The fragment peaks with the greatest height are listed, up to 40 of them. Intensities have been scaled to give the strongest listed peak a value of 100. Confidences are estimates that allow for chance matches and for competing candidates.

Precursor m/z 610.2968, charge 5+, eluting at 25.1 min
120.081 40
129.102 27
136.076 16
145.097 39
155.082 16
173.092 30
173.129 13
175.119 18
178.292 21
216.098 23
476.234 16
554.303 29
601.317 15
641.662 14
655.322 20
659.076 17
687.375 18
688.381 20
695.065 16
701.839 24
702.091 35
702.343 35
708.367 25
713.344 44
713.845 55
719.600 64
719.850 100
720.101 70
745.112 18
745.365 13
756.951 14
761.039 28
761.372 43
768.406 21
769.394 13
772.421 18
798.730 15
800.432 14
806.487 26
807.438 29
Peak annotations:
y1 +R: 175.119
y5: 708.367
y6 +V: 807.438
y13^3: 554.303
y15^3 +FD: 641.662
y19^3: 761.039
y20^3 +L: 798.730
b2 +AT: 173.092
b2-H2O: 155.082
a2: 145.097
imm. F: 120.081
y19^3 iso1: 761.372
ID: ATAGDTHLGGEDFDNRLVSHFVEEFKR
Reliability: 0.90
PTMs: none; Precursor error: -1.9 ppm; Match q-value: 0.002

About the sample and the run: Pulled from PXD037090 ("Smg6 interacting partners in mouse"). The biological source of the sample is Mus musculus. Sample details: material: chromatoid body from testis; genotype: control (Smg6 floxed, Ngn3-Cre negative); extract: DDX4 immunoprecipitation (chromatoid body isolation). Proteolytic enzyme: trypsin. For these measurements the instrument was LTQ Orbitrap Elite and fragmentation was done by HCD.